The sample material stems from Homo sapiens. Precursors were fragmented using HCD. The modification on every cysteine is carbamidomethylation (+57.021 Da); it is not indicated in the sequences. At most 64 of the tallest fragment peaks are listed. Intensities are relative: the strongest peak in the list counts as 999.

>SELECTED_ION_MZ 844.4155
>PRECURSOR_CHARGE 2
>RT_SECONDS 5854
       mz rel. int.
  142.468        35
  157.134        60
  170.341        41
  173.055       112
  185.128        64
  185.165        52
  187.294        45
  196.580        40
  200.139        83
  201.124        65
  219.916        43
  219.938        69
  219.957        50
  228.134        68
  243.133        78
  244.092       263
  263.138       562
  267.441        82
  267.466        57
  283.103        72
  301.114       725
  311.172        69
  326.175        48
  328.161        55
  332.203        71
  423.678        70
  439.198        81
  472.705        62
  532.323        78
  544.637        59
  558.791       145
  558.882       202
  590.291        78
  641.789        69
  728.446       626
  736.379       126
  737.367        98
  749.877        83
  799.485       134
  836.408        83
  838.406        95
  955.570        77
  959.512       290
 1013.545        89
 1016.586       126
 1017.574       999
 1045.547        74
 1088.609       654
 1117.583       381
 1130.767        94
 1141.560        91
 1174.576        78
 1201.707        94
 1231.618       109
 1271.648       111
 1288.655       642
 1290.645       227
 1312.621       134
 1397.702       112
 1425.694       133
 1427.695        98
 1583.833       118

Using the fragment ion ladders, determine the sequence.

The precursor has m/z 844.4155 and charge 2+, which gives a neutral mass of 1686.816 Da.

y series | from C-terminus | start H2O + H+ (19.018):
y2 263.138: +244.120 = a gap, perhaps F + P, or L/I + M
y4 532.323: +269.185 = a gap, perhaps L/I + R
y6 728.446: +196.123 = a gap, perhaps P + V
y7 799.485: +71.039 = A
y8 959.512: +160.027 = C(+57.02)
y10 1117.583: +158.071 = a gap, perhaps A + S, or G + T
y11 1231.618: +114.035 = N
y12 1288.655: +57.037 = G
Step from the final y ion to the whole peptide (MH+): 399.17 = a gap that this step does not resolve

The b ladder begins at 1.007 (a proton) and is read from the N-terminus:
b(n) 173.055: +172.048 = a gap, perhaps D + G
b(n) 244.092: +71.037 = A
b(n) 301.114: +57.022 = G
b(n) 1312.621: +1011.507 = a gap that this step does not resolve
b(n) 1425.694: +113.073 = L/I
How far from the last b ion to MH+ minus water? 244.12 = a gap, perhaps F + P, or L/I + M

From b 301.114, y 1288.655 and the neutral mass: 99.06 = V
From b 1312.621, y 532.323 and the neutral mass: 156.11 = R

Partial sequence: {172.048}AGVGN{158.071}CA{196.123}RL{244.120}. L is written for L/I.

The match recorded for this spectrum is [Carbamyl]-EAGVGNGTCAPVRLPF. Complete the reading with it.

Gap 172.048 -> [Carbamyl]-E (172.048)
Gap 158.071 -> GT (158.069)
Gap 196.123 -> PV (196.121)
Gap 244.120 -> PF (244.121)
Peptide mass: 1686.815 Da (calculated).

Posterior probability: 99%
Fragment ions: [(263.138, "y2"), (532.323, "y4"), (728.446, "y6"), (799.485, "y7"), (959.512, "y8"), (1117.583, "y10"), (1231.618, "y11"), (1288.655, "y12"), (173.055, "b1"), (244.092, "b2"), (301.114, "b3"), (1312.621, "b13"), (1425.694, "b14"), (1427.695, "y14-NH3"), (749.877, "y15-NH3^2"), (283.103, "b3-H2O"), (439.198, "b5-H2O"), (1397.702, "a14"), (228.134, "internal-AGV"), (328.161, "internal-GVGN")]